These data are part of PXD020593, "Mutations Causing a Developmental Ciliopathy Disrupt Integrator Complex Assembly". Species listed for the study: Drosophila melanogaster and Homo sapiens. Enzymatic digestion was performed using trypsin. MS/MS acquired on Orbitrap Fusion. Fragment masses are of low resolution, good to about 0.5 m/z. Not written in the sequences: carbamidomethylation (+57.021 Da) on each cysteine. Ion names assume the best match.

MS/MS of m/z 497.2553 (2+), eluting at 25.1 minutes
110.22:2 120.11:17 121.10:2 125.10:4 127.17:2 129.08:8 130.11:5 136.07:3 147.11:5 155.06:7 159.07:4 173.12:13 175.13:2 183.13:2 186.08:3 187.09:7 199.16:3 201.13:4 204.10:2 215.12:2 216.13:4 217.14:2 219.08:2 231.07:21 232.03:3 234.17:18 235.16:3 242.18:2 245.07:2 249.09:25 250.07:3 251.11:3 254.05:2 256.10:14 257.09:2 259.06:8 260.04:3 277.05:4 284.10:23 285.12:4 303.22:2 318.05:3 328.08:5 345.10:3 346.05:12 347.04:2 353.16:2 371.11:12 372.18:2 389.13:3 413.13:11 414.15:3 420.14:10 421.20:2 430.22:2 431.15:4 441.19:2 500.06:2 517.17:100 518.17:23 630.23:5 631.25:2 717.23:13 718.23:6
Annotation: 147.11 (y_1+ +K); 234.17 (y_2+ +S); 420.14 (y_3+ +W); 517.17 (y_4+ +P); 630.23 (y_5+ +I); 717.23 (y_6+ +S); 277.05 (b_2+ +EF); 129.08 (y_1-H2O+); 216.13 (y_2-H2O+); 346.05 (b_3-H2O+); 249.09 (a_2+); 259.06 (b_2-H2O+ or y_4++); 120.11 (immonium F); 159.07 (immonium W); 421.20 (y_3+ iso1); 518.17 (y_4+ iso1); 631.25 (y_5+ iso1); 718.23 (y_6+ iso1)
Peptide call: EFSIPWSK
Probability: 99%
Modifications: none | Matched intensity: 56% | Cleavages seen: 6 of 7 | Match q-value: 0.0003